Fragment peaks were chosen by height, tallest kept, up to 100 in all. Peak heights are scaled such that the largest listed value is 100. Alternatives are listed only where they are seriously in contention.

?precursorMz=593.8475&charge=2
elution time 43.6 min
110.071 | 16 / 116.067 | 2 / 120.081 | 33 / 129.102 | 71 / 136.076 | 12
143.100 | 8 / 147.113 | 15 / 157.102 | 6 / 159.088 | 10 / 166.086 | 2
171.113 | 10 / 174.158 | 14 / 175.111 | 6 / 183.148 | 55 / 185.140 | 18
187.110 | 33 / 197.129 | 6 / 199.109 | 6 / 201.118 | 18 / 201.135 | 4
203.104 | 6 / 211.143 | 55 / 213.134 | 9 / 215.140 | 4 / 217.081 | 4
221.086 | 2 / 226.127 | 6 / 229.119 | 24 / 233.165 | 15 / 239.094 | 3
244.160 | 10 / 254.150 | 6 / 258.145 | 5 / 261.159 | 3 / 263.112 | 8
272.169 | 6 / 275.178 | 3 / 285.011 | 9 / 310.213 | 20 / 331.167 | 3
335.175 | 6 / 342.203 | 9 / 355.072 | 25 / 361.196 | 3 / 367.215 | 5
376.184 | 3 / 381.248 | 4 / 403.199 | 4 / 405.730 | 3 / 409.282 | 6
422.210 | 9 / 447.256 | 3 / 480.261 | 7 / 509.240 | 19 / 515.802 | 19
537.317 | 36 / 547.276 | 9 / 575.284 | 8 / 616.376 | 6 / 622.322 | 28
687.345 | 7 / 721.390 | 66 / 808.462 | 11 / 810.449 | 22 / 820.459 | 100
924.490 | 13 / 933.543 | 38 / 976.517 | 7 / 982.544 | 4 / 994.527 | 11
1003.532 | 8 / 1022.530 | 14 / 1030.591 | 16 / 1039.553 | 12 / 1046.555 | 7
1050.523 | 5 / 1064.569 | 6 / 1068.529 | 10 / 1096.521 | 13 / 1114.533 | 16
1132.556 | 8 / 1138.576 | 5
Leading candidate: GVPLVVISSGMK
Confidence: very strong
Alternative assignments: none
Elemental formula: C53H95N13O15S
Monoisotopic mass: 1185.6791 Da
Share of listed intensity explained: 36%
Bond coverage: 9 of 11
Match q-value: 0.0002
Stretches of unproven order: G1-V2, G10-M11
Fragment annotation: 129.102 a2 | 147.113 y1 | 254.150 b3 | 310.213 int VPL | 335.175 y3 | 361.196 y7^2 | 409.282 int VPLV | 422.210 y4 | 509.240 y5 | 515.802 y10^2 | 622.322 y6 | 721.390 y7 | 820.459 y8 | 933.543 y9 | 1030.591 y10

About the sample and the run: The peptides come from proteins digested with trypsin.